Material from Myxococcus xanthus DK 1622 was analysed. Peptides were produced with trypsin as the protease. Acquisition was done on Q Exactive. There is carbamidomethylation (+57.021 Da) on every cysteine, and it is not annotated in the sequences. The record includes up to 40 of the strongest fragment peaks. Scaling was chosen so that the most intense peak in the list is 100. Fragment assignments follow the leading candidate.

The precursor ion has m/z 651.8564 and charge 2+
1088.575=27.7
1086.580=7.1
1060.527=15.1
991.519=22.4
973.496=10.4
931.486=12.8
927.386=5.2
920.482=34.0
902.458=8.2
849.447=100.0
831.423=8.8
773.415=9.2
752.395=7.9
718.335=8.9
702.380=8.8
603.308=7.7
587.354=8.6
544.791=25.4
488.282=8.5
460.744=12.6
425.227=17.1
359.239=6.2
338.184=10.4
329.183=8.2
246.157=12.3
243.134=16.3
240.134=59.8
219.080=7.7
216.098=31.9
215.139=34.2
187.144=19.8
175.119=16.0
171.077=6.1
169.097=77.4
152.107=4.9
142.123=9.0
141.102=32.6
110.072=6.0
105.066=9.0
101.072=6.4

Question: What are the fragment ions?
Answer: y1 175.119 | y2 246.157 | y4 488.282 | y6 752.395 | y7 849.447 | y7 2+ 425.227 | y8 920.482 | y8 2+ 460.744 | y9 991.519 | y10 1088.575 | y10 2+ 544.791 | b2 215.139 | a2 187.144 | internal PA-CO 141.102 | internal PA 169.097 | internal PAA 240.134

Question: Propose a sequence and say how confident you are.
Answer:
#1 LTPAAPTYLEAR, 0.99
Likely co-fragmented peptide: LEEGTADLDALR, charge 2, m/z 651.83; its peaks: b2 243.134 | y3 359.239 | y5 587.354 | y6 702.380 | y7 773.415 | y9 931.486 | y10 1060.527